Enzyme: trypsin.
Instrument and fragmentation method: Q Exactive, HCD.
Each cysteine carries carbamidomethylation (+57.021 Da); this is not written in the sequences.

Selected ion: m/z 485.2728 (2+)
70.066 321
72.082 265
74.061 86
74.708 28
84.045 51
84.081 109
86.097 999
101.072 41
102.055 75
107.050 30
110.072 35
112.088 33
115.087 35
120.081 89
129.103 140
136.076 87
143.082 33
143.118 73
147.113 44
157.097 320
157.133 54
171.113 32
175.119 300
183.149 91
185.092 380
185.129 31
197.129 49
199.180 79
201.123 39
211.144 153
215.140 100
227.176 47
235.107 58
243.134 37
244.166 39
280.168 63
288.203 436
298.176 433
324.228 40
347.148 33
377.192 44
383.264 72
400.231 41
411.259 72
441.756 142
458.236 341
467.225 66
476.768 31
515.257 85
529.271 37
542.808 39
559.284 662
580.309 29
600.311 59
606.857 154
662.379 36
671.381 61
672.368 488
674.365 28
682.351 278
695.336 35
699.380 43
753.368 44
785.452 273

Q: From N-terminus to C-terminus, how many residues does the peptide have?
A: Peptide length = 9 residues.

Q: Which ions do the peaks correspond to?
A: 175.119 y1 +R, 458.236 y4 +PAD, 559.284 y5 +T, 672.368 y6 +I, 785.452 y7 +L, 441.756 y8 2+ +P, 185.092 b2 +SP, 298.176 b3 +L, 411.259 b4 +I, 280.168 b3-H2O, 157.097 a2, 383.264 a4, 183.149 int. PL-CO, 197.129 int. IT-H2O, 199.180 int. LI-CO, 211.144 int. PL, 215.140 int. IT, 227.176 int. LI, 324.228 int. PLI, 70.066 imm P, 74.061 imm T, 86.097 imm L/I, 112.088 imm R-NH3

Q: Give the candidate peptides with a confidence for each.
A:
* SPLITPADR | 0.99

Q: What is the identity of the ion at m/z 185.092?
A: It is b2 at m/z 185.092: the first 2 residues (SP), charge 1+.

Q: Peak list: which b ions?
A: b2, b3 and b4.

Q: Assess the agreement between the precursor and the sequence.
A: Theoretical m/z = 485.2718, thus error = +2.0 ppm.

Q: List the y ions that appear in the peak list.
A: y1, y4, y5, y6, y7 and y8.